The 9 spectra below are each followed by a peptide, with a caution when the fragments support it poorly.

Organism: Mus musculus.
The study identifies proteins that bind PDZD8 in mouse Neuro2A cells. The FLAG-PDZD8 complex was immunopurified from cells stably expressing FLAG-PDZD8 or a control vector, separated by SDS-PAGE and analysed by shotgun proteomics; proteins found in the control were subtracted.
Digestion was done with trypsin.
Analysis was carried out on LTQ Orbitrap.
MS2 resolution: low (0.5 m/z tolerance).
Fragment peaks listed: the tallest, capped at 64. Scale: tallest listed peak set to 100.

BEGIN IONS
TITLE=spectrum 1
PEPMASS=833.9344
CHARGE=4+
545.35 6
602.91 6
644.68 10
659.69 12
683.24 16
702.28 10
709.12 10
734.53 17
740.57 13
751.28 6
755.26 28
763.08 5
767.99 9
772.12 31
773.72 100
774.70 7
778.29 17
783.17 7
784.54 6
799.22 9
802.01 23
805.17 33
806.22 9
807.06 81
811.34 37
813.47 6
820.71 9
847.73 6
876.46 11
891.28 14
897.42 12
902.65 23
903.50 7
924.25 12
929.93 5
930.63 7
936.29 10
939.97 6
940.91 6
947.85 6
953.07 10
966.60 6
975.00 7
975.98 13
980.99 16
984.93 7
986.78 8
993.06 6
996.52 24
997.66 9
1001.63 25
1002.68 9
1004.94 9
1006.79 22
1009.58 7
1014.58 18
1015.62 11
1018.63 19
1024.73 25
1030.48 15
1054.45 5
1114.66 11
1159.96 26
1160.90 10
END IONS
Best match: EGEPDHHIVPNVEKEKELHLVEEVSTLPK at M+1, probability 0.98
Peak assignments: y5+ (545.35); y6+ +V (644.68); y8+ +EE (902.65); y9+ +V (1001.63); y10+ +L (1114.66); y15++ (876.46); y17++ +EK (1004.94); y18++ +V (1054.45); y20++ +PN (1159.96); b9+ (1014.58); b7-H2O+ (784.54); b9-H2O+ (996.52); y7+ or y20+++ (773.72); y8+ M+1 (903.50); b9-H2O+ M+1 (997.66); y9+ M+1 (1002.68); b9+ M+1 (1015.62)

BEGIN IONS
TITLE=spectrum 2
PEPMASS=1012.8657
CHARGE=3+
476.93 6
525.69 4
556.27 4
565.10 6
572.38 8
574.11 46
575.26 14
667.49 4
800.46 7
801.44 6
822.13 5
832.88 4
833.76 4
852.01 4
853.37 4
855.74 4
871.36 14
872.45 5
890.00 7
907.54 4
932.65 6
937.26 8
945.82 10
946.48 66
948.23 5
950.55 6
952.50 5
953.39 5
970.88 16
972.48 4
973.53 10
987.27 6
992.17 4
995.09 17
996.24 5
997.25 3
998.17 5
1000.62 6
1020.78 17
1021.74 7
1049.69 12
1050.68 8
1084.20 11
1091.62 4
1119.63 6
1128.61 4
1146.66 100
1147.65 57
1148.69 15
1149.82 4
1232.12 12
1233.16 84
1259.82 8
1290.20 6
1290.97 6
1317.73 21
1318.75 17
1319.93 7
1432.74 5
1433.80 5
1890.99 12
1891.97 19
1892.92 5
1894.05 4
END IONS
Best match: TSAQADPEAPEKPDKVLLPPPPADKPAEK, probability 0.90
Peak assignments: y5+ (572.38); y9+ (952.50); y9++ (476.93); y10+ +P (1049.69); y11+ +P (1146.66); y12+ +L (1259.82); y18++ (970.88); y23++ (1232.12); b9+ (871.36); b16++ (832.88); b18+ +LL (1890.99); b18++ (946.48); b21++ +PPP (1091.62); b24++ +PAD (1233.16); y11-H2O+ (1128.61); b6-H2O+ (556.27); b9-H2O+ (853.37); b6+ or y11++ (574.11); b9+ M+1 (872.45); y10+ M+1 (1050.68); y11+ M+1 (1147.65)

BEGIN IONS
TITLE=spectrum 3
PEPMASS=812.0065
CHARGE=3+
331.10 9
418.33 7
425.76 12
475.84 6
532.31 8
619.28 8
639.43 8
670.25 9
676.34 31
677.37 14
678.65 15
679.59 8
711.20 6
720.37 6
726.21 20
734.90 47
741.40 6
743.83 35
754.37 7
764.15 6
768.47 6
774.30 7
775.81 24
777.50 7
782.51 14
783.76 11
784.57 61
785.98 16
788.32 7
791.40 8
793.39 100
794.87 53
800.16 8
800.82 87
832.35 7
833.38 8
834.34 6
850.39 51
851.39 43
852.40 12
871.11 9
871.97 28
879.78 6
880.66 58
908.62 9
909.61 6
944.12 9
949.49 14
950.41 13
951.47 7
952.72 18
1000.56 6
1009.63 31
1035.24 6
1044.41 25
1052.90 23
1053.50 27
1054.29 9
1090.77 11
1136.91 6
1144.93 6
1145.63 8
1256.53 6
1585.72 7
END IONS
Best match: HTPNTSDNEGSDTEVC[Propionamide]GSNSPSK, probability 0.75
Peak assignments: y3+ +PSK (331.10); y4+ +S (418.33); y5+ +N (532.31); y6+ +S (619.28); y7+ +G (676.34); y8+ +C[Propionamide] (850.39); y8++ (425.76); y9+ +V (949.49); y15++ (784.57); b10+ (1053.50); b13++ +SDT (678.65); b16++ +EVC[Propionamide] (879.78); b17++ +G (908.62); b20++ +SNS (1052.90); y8-NH3+ (833.38); b16-H2O++ (871.11); b13-NH3++ or b13-H2O++ (670.25); y15-NH3++ or y15-H2O++ (775.81); y7+ M+1 (677.37)

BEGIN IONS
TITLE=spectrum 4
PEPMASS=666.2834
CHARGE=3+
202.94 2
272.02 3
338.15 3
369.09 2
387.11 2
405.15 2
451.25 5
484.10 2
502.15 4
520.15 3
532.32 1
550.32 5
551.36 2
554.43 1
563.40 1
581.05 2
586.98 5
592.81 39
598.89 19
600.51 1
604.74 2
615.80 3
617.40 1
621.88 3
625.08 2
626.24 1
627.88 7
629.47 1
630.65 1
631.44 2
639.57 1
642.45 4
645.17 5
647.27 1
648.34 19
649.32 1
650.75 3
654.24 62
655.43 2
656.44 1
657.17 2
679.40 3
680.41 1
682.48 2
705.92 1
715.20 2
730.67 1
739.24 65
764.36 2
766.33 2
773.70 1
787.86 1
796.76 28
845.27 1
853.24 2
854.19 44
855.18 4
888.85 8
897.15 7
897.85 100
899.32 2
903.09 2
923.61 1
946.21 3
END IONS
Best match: DKLNINPEDGM[Oxidation]ADYSDPS, probability 0.45
Peak assignments: y2+ +PS (202.94); b14++ (796.76); b16++ +SD (897.85); y5-H2O+ (550.32); b16-H2O++ (888.85); y5-H2O+ M+1 (551.36)

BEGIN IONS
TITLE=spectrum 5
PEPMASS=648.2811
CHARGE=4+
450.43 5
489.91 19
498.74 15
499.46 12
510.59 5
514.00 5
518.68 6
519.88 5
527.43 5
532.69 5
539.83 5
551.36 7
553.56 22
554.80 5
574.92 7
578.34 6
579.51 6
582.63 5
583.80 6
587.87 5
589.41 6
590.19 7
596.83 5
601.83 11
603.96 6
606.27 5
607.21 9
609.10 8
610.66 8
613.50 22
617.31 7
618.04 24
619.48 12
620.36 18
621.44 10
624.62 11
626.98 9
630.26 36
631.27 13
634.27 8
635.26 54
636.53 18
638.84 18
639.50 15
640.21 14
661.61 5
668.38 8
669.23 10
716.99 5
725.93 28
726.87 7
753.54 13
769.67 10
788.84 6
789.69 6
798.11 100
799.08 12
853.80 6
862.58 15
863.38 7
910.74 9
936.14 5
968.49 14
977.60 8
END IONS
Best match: HTPNTSDNEGSDTEVC[Carbamidomethyl]GSNSPSK[Methyl]R, probability 0.50; else HTPNTSDNEGSDTE[Methyl]VC[Carbamidomethyl]GSNSPSKR, probability 0.15; else HTPNTSDNEGSD[Methyl]TEVC[Carbamidomethyl]GSNSPSKR, probability 0.10; else HTPNTSDNEGSDTEVC[Carbamidomethyl]GSNSPSKR[Methyl], probability 0.10
Peak assignments for the first candidate: y10++ (553.56); y11++ +E (618.04); y12++ +T (668.38); y13++ +D (725.93); y14++ +S (769.67); y15++ +G (798.11); y16++ +E (862.58); y17+++ +N (613.50); b5+ (551.36); b9++ (498.74); b12-H2O++ (619.48)

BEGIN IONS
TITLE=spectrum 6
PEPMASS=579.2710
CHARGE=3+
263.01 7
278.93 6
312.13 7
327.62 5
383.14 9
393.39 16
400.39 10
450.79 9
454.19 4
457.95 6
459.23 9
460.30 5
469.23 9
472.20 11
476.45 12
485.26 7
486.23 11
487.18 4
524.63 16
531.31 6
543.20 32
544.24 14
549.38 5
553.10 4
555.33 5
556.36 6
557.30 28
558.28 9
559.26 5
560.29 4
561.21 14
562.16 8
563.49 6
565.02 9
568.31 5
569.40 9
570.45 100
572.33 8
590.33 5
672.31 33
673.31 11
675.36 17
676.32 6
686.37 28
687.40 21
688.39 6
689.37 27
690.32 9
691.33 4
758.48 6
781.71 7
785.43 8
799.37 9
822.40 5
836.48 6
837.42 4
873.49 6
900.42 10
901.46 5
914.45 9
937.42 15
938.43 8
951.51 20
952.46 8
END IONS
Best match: TR[Methyl]ASC[Carbamidomethyl]VFDIEAC[Carbamidomethyl]HR, probability 0.40; else TRASC[Carbamidomethyl]VFDIE[Methyl]AC[Carbamidomethyl]HR, probability 0.25; else TRASC[Carbamidomethyl]VFD[Methyl]IEAC[Carbamidomethyl]HR, probability 0.10
Peak assignments for the first candidate: y2+ +HR (312.13); y3+ +C[Carbamidomethyl] (472.20); y4+ +A (543.20); y5+ +E (672.31); y6+ +I (785.43); y6++ (393.39); y7+ +D (900.42); y7++ (450.79); y9+++ +VF (383.14); b5+ (590.33); b6+ +V (689.37); b7+ +F (836.48); b8+ +D (951.51); b8++ (476.45); y3-H2O+ (454.19); b5-H2O+ (572.33); y4+ M+1 (544.24); y5+ M+1 (673.31); b6+ M+1 (690.32); b7+ M+1 (837.42); y7+ M+1 (901.46); b8+ M+1 (952.46)

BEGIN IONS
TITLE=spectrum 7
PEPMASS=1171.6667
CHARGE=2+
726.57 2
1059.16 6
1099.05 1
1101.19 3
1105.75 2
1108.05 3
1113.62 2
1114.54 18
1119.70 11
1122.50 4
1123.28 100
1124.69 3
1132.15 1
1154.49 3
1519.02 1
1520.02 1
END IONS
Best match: RTPTTLSIKPLGAIS[Phospho]PVLNRK, probability 0.40; else RTPTTLS[Phospho]IKPLGAISPVLNRK, probability 0.10
Peak assignments for the first candidate: y6+ (726.57); b15-H3PO4+ (1519.02); b15-H3PO4+ M+1 (1520.02)

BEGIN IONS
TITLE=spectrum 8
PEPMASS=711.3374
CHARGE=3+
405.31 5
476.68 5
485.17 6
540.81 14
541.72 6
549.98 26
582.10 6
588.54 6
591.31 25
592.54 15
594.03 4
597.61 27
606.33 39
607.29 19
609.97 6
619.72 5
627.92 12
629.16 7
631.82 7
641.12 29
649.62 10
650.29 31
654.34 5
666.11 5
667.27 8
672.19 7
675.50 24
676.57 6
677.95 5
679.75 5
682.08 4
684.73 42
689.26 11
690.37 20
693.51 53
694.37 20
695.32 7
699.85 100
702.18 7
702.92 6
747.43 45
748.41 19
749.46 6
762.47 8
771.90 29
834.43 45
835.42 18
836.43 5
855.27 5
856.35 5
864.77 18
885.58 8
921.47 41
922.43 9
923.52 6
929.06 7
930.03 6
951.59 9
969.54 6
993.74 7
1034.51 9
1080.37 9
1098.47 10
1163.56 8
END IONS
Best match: E[Methyl]TNVHC[Carbamidomethyl]TLELSSGVWEEK, probability 0.80
Peak assignments: y3+ +EEK (405.31); y4+ +W (591.31); y5+ +V (690.37); y6+ +G (747.43); y7+ +S (834.43); y8+ +S (921.47); y9+ +L (1034.51); y10+ +E (1163.56); y12++ +TL (689.26); b7+ (856.35); b8+ +L (969.54); b9+ +E (1098.47); b9++ (549.98); b10++ +L (606.33); b11++ +S (650.29); b12++ +S (693.51); b15++ +GVW (864.77); b16++ +E (929.06); b9-H2O++ (540.81); b14-H2O++ (762.47); y6+ M+1 (748.41); y7+ M+1 (835.42); y8+ M+1 (922.43)

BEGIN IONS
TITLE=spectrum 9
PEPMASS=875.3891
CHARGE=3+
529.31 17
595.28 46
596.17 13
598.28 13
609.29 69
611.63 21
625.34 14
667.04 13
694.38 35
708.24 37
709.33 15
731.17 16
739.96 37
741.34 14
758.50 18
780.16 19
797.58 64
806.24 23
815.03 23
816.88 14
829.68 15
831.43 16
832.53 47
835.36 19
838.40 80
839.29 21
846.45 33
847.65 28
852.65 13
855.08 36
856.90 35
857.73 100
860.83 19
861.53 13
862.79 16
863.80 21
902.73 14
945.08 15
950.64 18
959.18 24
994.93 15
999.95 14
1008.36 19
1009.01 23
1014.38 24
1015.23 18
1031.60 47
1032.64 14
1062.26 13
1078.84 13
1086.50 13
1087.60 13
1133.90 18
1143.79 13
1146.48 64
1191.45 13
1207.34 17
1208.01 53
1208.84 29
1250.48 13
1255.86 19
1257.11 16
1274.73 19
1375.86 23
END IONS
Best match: LPEEEFGHFYTQDC[Propionamide]YVFLC[Carbamidomethyl]R, probability 0.90
Peak assignments: y4+ (595.28); y5+ +V (694.38); y6+ +Y (857.73); y7+ +C[Propionamide] (1031.60); y8+ +D (1146.48); y9+ +Q (1274.73); y10+ +T (1375.86); y16++ (1078.84); y18++ +EE (1208.01); b5+ (598.28); b9+ (1086.50); b10++ +Y (625.34); b12++ +TQ (739.96); b13++ +D (797.58); b11-H2O++ (667.04); y15++ or y7-NH3+ (1014.38); y4+ M+1 (596.17); y7+ M+1 (1032.64)